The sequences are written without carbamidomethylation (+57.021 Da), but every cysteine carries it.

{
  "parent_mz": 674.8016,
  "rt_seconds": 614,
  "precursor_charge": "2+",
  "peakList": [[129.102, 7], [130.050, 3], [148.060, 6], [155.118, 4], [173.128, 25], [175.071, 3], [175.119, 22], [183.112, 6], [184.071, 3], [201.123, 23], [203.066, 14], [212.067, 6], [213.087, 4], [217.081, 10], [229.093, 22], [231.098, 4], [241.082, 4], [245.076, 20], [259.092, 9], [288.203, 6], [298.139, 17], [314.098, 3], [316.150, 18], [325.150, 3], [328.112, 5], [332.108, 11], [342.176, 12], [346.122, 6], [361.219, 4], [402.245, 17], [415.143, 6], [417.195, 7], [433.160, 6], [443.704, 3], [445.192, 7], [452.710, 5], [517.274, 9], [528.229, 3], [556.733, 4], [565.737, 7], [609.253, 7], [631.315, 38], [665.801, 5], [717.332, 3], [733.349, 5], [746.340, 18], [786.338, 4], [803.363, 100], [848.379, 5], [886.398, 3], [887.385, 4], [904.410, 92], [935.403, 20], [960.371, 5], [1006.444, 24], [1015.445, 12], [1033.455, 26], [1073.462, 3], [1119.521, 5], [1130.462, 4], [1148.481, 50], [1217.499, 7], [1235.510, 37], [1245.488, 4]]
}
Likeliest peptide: LSDETGDNDNIR (99%)
Calculated monoisotopic mass: 1347.5903 Da
Share of listed intensity explained: 79%
Precursor neutral mass: 1347.589 Da
Order taken from the database: none
Marked peaks: y1 175.119, y2 288.203, y3 402.245, y4 517.274, y5 631.315, y6 746.340, y7 803.363, y8 904.410, y8++ 452.710, y9 1033.455, y10 1148.481, y11 1235.510, b2 201.123, b3 316.150, b4 445.192, y7-NH3 786.338, y8-H2O 886.398, y8-NH3 887.385, y8-H2O++ 443.704, y9-H2O 1015.445, y10-H2O 1130.462, y10-H2O++ 565.737, y11-H2O 1217.499, y11-H2O++ 609.253, b2-H2O 183.112, b3-H2O 298.139, b5-H2O 528.229, a2 173.128, a4 417.195, precursor-H2O++ 665.801, int(SD-CO) 175.071, int(SD) 203.066, int(ET-H2O) 213.087, int(DE-CO) 217.081, int(ET) 231.098, int(DE) 245.076, int(SDE-H2O) 314.098, int(DET-H2O) 328.112, int(SDE) 332.108, int(DET) 346.122

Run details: Digested with trypsin. The data were collected using HCD fragmentation.